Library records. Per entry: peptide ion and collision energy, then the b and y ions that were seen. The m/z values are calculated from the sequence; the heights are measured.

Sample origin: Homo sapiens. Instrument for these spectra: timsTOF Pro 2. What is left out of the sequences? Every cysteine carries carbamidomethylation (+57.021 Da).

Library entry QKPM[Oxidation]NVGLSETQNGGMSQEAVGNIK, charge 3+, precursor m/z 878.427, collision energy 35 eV
1304.626 ... 369 "y13"
1133.562 ... 295 "y11"
1102.010 ... 492 "b21++"
1076.541 ... 256 "y10"
1052.475 ... 108 "b20++"
971.498 ... 487 "b9"
952.435 ... 502 "b18++"
945.500 ... 596 "y9"
858.468 ... 276 "y8"
771.382 ... 630 "b7"
730.409 ... 399 "y7"
714.360 ... 753 "b6"
652.817 ... 605 "y13++"
601.367 ... 423 "y6"
601.298 ... 999 "b11++"
550.774 ... 635 "b10++"
530.330 ... 689 "y5"
431.261 ... 591 "y4"
374.240 ... 310 "y3"
260.197 ... 521 "y2"

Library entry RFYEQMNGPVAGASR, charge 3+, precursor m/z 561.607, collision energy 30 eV
1026.446 ... 726 "b8"
969.425 ... 487 "b7"
959.473 ... 292 "y10"
855.382 ... 429 "b6"
828.432 ... 127 "y9"
724.341 ... 283 "b5"
714.389 ... 692 "y8"
657.368 ... 512 "y7"
596.283 ... 765 "b4"
560.315 ... 560 "y6"
544.269 ... 409 "y11++"
513.727 ... 643 "b8++"
467.240 ... 400 "b3"
461.247 ... 595 "y5"
390.210 ... 999 "y4"
333.188 ... 541 "y3"
329.188 ... 882 "y7++"
298.645 ... 614 "b4++"

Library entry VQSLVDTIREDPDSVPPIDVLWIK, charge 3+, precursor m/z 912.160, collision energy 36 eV
1654.828 ... 550 "b15"
1555.760 ... 333 "b14"
1468.728 ... 363 "b13"
1256.648 ... 454 "b11"
1254.173 ... 651 "y22++"
1210.657 ... 490 "y21++"
1154.115 ... 560 "y20++"
1104.581 ... 338 "y19++"
1080.645 ... 535 "y9"
1039.026 ... 696 "b19++"
983.592 ... 288 "y8"
981.513 ... 318 "b18++"
924.971 ... 726 "b17++"
876.444 ... 409 "b16++"
827.918 ... 792 "b15++"
797.430 ... 605 "y14++"
739.916 ... 646 "y13++"
658.429 ... 338 "y5"
642.346 ... 242 "b6"
628.828 ... 807 "b11++"
540.826 ... 999 "y9++"
527.319 ... 379 "b5"
428.250 ... 661 "b4"
315.166 ... 464 "b3"

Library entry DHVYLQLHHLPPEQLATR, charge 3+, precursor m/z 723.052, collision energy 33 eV
1256.653 ... 350 "b10"
1024.579 ... 505 "y9"
1006.510 ... 422 "b8"
958.031 ... 582 "y16++"
911.495 ... 762 "y8"
908.497 ... 793 "y15++"
869.452 ... 598 "b7"
826.965 ... 608 "y14++"
814.442 ... 268 "y7"
770.423 ... 484 "y13++"
756.367 ... 700 "b6"
717.389 ... 999 "y6"
706.394 ... 587 "y12++"
628.830 ... 922 "b10++"
628.309 ... 685 "b5"
581.322 ... 561 "y10++"
572.288 ... 865 "b9++"
512.793 ... 536 "y9++"
460.288 ... 397 "y4"
456.251 ... 953 "y8++"
352.162 ... 469 "b3"
253.093 ... 602 "b2"

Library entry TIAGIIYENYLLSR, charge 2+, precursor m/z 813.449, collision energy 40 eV
1411.758 ... 422 "y12"
1340.721 ... 472 "y11"
1283.699 ... 272 "y10"
1170.615 ... 418 "y9"
1138.578 ... 322 "b10"
1057.531 ... 540 "y8"
975.515 ... 300 "b9"
894.468 ... 477 "y7"
861.472 ... 368 "b8"
765.425 ... 463 "y6"
732.429 ... 331 "b7"
651.382 ... 381 "y5"
569.366 ... 572 "b6"
488.319 ... 663 "y4"
456.282 ... 777 "b5"
343.198 ... 877 "b4"
262.151 ... 999 "y2"